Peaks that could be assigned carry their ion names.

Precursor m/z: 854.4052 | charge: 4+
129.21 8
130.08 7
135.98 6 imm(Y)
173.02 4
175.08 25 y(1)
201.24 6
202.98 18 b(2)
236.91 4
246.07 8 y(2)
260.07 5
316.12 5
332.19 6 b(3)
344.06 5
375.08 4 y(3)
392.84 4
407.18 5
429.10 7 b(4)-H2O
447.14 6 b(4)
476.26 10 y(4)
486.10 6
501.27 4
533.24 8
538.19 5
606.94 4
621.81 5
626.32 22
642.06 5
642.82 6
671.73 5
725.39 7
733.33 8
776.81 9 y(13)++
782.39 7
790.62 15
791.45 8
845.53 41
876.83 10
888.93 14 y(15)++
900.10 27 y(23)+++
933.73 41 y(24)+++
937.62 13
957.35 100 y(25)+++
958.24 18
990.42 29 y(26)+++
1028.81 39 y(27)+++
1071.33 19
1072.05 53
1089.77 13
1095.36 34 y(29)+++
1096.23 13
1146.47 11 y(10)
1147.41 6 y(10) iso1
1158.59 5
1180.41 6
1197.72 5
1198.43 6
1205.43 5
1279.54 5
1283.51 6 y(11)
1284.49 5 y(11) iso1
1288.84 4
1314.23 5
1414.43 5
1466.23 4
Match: MAEDVATASSYREVQPQHMHLELTVDTEAR 0.99
Theoretical neutral mass: 3413.5980 Da | Explained intensity: 51% | Protein match: Aminopeptidase B (XELAEV_18012237mg, A0A974HXY5) | Position in protein: 7-36 | Taxon: Xenopus laevis | Order not shown by the fragments: A8-Q15, P16-Q17, H18-M19, L21-D26

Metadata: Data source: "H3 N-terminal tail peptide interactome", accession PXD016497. Sampled organism(s): Xenopus laevis. The study asks why the histone variant H3.3, and in particular its serine 31, is required for Xenopus gastrulation. Biotinylated H3.3 N-terminal tail peptides (wild type, S31A, phospho-mimic S31D) were used as baits in pull-downs from interphase or mitotic Xenopus egg extracts to identify proteins attracted or repelled by the S31 change. Digest: trypsin. Instrument used: Orbitrap Fusion. Fragmentation used: HCD. Fragment m/z values are accurate only to about 0.5.